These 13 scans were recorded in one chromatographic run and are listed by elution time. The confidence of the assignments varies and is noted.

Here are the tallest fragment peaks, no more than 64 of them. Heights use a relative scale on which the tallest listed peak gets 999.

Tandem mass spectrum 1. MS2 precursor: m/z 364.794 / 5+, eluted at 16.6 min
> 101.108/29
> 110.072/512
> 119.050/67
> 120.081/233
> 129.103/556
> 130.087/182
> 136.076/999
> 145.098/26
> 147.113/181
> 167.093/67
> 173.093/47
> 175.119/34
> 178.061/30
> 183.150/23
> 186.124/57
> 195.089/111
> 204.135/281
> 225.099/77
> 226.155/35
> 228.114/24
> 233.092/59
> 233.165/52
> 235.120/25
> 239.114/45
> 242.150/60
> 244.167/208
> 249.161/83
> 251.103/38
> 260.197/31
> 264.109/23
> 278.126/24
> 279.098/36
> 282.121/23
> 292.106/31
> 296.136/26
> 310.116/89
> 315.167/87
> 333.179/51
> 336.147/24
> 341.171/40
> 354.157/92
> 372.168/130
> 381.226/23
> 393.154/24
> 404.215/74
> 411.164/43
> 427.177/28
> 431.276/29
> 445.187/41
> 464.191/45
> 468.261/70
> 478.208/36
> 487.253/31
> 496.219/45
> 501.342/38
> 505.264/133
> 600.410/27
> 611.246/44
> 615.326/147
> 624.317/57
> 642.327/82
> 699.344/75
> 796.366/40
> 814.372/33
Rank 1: none found

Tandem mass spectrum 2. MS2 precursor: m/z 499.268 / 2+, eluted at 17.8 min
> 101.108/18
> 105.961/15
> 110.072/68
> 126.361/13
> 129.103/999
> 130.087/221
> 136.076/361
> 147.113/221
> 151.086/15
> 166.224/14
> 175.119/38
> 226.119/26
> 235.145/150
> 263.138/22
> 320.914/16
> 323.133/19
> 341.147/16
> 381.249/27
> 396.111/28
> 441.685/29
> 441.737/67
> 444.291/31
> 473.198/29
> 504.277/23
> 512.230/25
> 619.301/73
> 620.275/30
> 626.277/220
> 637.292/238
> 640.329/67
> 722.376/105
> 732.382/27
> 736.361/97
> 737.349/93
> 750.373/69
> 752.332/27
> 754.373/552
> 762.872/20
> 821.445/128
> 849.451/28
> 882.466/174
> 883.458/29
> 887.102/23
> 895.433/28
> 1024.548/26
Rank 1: no reliable match

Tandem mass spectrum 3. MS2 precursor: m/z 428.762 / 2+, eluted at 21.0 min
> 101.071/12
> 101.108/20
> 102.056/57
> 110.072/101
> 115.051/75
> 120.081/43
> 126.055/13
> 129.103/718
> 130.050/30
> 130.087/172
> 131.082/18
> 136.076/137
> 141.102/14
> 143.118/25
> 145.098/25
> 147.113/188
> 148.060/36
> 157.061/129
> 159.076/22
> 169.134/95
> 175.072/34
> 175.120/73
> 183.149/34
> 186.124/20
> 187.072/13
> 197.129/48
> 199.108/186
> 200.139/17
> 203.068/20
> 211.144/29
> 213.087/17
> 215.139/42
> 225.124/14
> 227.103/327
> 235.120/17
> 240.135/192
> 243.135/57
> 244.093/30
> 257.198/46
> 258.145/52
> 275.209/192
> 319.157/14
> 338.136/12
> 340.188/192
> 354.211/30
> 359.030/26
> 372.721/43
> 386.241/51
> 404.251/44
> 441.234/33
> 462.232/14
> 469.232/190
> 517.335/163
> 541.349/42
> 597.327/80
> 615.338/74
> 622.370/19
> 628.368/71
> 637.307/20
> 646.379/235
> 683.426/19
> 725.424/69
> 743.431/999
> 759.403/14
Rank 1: IPELEKK
Est. probability: 0.98
Alternative assignments: none found
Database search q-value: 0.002
Annotated peaks: immonium K 101.11 | immonium E 102.06 | y1-H2O 129.10 | y1-NH3 130.09 | y1 147.11 | a2 183.15 | internal PE-CO 199.11 | b2 211.14 | internal EL-CO 215.14 | internal EL-H2O 225.12 | internal PE 227.10 | internal EK-H2O 240.14 | internal EL 243.14 | y2-H2O 257.20 | internal EK 258.15 | y2 275.21 | b3 340.19 | y3-H2O 386.24 | y3 404.25 | internal PELE 469.23 | y4 517.34 | internal PELEK 597.33 | y5-H2O 628.37 | y5 646.38 | y6-H2O 725.42 | y6 743.43

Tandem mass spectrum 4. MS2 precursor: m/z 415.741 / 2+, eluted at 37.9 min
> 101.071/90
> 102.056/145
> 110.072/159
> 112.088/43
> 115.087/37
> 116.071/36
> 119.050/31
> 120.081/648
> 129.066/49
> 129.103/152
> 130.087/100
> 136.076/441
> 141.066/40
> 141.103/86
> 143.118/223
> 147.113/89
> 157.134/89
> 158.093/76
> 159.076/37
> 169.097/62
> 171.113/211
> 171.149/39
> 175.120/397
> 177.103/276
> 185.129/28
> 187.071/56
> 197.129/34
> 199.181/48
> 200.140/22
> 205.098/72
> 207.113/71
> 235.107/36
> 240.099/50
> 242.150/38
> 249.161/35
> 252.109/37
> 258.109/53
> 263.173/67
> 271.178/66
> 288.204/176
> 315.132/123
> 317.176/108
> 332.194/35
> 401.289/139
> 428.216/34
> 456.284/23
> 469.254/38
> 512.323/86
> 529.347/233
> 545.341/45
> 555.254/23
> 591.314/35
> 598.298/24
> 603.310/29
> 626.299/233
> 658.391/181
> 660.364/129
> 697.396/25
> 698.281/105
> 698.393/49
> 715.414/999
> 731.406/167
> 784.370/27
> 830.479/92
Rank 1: unidentified
Seems to contain ions of: LGEQLLR, charge 2, m/z 414.75; its peaks: b2 171.11 | y1 175.12 | y2 288.20 | y3 401.29 | b4 428.22 | y4 529.35 | y5 658.39 | y6 715.41

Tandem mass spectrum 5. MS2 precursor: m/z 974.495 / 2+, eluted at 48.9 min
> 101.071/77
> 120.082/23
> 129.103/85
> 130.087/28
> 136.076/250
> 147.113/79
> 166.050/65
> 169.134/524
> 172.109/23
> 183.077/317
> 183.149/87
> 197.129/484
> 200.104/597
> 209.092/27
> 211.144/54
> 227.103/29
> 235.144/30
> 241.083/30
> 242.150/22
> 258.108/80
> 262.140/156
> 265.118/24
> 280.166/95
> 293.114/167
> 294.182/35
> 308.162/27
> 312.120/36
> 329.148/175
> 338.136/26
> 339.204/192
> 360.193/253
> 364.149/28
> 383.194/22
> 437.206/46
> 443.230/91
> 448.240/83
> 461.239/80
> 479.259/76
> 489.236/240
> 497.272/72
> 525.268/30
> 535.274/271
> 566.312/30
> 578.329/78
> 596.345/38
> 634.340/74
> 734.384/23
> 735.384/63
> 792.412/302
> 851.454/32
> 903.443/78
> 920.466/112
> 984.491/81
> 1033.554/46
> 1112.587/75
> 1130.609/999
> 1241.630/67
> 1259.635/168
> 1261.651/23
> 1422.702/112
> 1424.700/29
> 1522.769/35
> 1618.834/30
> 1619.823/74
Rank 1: unassigned
Seems to contain ions of: AQEPVYEPLQGTVSSVDK, charge 2, m/z 973.99; its peaks: y1 147.11 | b2 200.10 | y2 262.14 | b3 329.15 | y4 448.24 | b5 525.27 | y5 535.27 | y6 634.34 | y7 735.38 | y8 792.41 | y9 920.47 | y10 1033.55 | y11 1130.61 | y15 1618.83

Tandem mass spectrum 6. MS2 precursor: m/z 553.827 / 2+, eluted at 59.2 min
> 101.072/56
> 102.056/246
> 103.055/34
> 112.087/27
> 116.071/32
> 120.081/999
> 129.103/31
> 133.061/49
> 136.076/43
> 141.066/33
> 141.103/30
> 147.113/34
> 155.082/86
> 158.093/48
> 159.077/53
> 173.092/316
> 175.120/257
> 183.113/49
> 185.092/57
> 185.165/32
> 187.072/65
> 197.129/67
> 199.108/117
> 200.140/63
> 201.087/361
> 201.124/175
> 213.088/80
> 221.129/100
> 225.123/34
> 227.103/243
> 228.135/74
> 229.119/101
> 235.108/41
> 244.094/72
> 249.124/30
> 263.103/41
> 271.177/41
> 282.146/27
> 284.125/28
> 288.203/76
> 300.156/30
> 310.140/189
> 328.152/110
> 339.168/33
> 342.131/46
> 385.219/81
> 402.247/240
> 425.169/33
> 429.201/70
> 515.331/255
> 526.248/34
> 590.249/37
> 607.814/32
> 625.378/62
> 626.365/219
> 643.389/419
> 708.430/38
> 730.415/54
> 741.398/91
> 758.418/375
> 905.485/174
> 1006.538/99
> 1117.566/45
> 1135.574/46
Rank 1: unassigned
Seems to contain ions of: AEIDPETFDQLNIR, charge 3, m/z 554.28; its peaks: y1 175.12 | b2 201.09 | y2 288.20 | y3 402.25 | b4 429.20 | y4 515.33 | b5 526.25 | y5 643.39 | y6 758.42 | y7 905.49 | y8 1006.54 | y9 1135.57

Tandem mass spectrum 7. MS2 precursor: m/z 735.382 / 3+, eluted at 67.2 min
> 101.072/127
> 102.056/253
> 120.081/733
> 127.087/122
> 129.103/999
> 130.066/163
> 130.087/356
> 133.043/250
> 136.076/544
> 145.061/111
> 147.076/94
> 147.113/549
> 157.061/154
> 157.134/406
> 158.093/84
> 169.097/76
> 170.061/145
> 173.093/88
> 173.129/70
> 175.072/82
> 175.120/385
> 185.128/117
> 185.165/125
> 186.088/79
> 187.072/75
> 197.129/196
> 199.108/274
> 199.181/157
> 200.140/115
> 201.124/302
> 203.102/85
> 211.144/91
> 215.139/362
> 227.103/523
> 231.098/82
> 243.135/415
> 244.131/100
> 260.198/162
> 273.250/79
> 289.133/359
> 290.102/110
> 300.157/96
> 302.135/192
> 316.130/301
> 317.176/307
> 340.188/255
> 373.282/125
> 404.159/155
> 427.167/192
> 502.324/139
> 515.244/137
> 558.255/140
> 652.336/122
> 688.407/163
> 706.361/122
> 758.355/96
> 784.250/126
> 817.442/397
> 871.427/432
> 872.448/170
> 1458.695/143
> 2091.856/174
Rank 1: none found
Seems to contain ions of: SGVC[Carbamidomethyl]KPELLSSDIEWELLK, charge 3, m/z 735.05; its peaks: b2 145.06 | y1 147.11 | b3 244.13 | y2 260.20 | y3 373.28 | b4 404.16 | y4 502.32 | y5 688.41 | b7 758.36 | y6 817.44

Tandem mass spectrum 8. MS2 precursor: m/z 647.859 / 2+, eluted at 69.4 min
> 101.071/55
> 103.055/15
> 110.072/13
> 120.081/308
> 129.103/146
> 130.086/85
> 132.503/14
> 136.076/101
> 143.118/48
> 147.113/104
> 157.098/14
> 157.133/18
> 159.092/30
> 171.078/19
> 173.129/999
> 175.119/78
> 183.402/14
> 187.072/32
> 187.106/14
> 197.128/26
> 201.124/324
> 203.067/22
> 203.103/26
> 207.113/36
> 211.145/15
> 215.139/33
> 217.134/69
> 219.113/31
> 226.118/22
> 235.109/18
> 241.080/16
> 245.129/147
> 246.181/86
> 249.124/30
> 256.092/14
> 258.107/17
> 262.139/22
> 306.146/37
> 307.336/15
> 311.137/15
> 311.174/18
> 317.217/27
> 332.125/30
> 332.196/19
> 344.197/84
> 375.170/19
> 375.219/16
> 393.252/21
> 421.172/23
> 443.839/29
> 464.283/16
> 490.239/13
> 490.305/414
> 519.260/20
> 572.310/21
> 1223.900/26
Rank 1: SLADSFAIPFVK
Est. probability: 0.60
Alternative assignments: none found
Annotated peaks: immonium F 120.08 | y1-H2O 129.10 | y1-NH3 130.09 | y1 147.11 | a2 173.13 | internal AD 187.07 | b2 201.12 | internal DS 203.07 | internal SF-CO 207.11 | internal IP 211.15 | internal PF-CO 217.13 | internal FA 219.11 | internal SF 235.11 | internal PF 245.13 | y2 246.18 | internal SFA 306.15 | internal FAI 332.20 | internal PFV 344.20 | y3 393.25 | internal ADSF 421.17 | y4 490.31

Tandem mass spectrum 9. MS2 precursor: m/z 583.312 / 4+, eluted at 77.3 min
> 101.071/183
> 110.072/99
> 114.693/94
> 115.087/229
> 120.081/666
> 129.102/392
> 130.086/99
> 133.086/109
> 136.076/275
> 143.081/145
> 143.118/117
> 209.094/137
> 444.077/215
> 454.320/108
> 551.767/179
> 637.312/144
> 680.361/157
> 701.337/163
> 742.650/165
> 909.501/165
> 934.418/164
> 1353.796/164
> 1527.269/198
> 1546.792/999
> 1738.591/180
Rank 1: unknown

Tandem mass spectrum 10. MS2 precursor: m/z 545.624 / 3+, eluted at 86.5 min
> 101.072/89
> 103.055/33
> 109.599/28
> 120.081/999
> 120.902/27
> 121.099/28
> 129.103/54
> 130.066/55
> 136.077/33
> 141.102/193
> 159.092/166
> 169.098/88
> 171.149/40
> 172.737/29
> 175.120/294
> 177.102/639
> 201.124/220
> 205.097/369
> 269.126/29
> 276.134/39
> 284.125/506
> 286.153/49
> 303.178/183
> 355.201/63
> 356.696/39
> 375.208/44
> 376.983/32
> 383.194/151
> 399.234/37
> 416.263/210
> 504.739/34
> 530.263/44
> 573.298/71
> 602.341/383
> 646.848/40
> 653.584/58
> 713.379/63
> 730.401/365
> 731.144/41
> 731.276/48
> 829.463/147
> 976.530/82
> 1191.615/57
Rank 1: unknown

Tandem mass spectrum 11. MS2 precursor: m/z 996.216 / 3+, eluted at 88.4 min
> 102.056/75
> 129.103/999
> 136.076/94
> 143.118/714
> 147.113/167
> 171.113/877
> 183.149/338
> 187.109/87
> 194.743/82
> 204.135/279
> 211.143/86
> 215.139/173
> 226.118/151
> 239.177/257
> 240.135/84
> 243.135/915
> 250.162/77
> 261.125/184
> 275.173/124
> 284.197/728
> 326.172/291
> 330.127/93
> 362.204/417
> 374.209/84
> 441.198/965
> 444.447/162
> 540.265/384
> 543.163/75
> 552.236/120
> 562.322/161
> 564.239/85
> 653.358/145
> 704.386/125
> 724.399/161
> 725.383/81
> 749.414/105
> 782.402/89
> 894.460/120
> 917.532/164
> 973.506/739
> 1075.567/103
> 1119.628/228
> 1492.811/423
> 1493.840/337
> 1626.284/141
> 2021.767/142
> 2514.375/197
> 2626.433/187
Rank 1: GLLEPLDDVLATEKPYITTELLTVSAGK
Est. probability: 0.90
Alternative assignments: none found
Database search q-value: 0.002
Annotated peaks: immonium E 102.06 | y1-H2O 129.10 | immonium Y 136.08 | a2 143.12 | y1 147.11 | b2 171.11 | y2-NH3 187.11 | y2 204.14 | y3 275.17 | b3 284.20 | internal PLD 326.17 | y4 362.20 | internal PYI 374.21 | internal PLDD 441.20 | internal PLDDV 540.27 | y6 562.32 | y9 917.53 | y11 1119.63 | y14 1492.81

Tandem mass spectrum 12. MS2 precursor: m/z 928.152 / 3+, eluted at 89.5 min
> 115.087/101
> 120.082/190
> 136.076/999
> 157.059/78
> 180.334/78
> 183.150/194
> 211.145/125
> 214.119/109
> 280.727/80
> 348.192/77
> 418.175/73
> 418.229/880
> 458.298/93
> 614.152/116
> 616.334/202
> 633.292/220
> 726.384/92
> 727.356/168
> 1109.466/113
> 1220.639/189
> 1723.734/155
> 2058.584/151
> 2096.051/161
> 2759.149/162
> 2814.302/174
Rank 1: no reliable match

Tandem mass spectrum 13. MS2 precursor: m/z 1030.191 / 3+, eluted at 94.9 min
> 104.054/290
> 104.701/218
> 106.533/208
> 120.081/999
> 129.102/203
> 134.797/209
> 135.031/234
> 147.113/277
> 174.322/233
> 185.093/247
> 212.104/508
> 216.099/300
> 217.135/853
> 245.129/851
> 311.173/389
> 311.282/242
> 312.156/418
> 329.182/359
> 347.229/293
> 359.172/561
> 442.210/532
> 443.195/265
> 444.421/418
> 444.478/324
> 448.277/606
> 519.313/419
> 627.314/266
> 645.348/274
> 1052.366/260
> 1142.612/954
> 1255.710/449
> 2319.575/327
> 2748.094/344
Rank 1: QTVMLAAGSDELSPFNTAIFDTLFATSLK
Est. probability: 0.90
Alternative assignments: none found
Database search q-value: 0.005
Annotated peaks: immonium M 104.05 | immonium F 120.08 | y1-H2O 129.10 | y1 147.11 | internal SP 185.09 | b2-H2O 212.10 | internal NT 216.10 | internal PF-CO 217.14 | internal PF 245.13 | b3-H2O 311.17 | b3-NH3 312.16 | b3 329.18 | y3 347.23 | internal PFN 359.17 | b4-H2O 442.21 | b4-NH3 443.20 | y4 448.28 | y5 519.31 | b6-NH3 627.31 | y10 1142.61

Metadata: Recorded for this sample: material: cell pellet. The peptides result from digestion with trypsin. Which instrument? Q Exactive.